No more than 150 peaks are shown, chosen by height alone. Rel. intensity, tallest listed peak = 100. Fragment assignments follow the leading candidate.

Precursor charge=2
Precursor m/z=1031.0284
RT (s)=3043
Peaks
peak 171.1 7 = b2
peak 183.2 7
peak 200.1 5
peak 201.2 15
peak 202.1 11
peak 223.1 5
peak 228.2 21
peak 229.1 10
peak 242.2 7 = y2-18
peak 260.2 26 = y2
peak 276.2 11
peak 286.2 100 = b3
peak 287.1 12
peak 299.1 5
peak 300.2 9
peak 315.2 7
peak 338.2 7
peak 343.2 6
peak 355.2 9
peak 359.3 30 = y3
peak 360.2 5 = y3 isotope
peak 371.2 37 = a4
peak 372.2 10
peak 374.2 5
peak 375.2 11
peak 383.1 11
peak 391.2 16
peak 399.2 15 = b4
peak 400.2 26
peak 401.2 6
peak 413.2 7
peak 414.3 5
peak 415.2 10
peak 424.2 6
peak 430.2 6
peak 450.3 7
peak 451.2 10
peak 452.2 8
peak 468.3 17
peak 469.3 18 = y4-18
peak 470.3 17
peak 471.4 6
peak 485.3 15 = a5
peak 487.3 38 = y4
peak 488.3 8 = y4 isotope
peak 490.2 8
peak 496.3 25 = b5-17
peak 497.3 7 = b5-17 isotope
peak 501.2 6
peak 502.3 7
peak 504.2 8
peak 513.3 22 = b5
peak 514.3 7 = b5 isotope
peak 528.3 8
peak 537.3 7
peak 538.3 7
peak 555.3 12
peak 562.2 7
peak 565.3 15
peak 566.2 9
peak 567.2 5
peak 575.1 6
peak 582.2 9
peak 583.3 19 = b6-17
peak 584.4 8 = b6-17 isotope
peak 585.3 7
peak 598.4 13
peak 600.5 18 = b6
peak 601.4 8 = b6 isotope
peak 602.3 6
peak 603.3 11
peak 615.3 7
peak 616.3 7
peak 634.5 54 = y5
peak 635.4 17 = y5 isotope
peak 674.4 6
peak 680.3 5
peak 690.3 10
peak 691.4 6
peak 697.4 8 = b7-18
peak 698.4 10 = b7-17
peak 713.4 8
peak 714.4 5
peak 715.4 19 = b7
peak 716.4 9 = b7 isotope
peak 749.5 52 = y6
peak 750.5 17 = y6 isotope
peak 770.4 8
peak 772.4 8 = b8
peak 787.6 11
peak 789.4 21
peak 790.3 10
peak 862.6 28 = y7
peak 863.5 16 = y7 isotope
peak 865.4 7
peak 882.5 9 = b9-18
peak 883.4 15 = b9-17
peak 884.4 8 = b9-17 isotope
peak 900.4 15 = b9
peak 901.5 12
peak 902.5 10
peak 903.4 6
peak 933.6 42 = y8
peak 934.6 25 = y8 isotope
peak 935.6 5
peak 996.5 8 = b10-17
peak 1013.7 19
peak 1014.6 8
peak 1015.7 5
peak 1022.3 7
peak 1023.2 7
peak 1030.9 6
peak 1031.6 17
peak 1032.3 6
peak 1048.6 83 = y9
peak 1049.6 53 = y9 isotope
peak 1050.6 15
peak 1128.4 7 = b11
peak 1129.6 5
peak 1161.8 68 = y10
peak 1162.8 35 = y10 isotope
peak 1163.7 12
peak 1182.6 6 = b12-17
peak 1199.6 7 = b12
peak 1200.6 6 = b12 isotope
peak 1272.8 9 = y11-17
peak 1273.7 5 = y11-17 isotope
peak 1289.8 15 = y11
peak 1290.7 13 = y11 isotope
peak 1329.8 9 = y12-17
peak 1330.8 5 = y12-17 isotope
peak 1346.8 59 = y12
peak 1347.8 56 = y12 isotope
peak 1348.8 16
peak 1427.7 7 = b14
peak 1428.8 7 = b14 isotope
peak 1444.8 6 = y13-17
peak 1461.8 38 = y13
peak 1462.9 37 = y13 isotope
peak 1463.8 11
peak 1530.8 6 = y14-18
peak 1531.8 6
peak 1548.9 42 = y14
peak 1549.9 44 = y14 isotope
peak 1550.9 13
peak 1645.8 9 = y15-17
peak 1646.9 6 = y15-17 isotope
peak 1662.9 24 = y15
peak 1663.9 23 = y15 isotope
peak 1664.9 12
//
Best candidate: IGDLNSDGQIDALDFQVLK (high, 99%)
Modifications: none
Elemental formula: C90H145N23O32
Monoisotopic mass: 2060.0426 Da
Intensity explained: 65%
Cleavages seen: 16 of 18
From protein: Beta-xylanase (Ccel_1230, B8I0L1)
Taxon: Ruminiclostridium cellulolyticum
Stretches of unproven order: I1-G2, L18-K19

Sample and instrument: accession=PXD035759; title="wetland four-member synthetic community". Recorded for this sample: organism: Ruminiclostridium cellulolyticum + Desulfovibrio vulgaris + Methanospirillum hungatei + Methanosaeta concilii; strain: H10 + Hildenborough + JF-1 + GP6; material: cells (quad-culture cell pellet); medium: modified VM medium with 10 g/L cellulose. The proteins had been digested by trypsin. Instrument: LTQ Orbitrap Elite; fragmentation: HCD. MS2 resolution: low (0.5 m/z tolerance).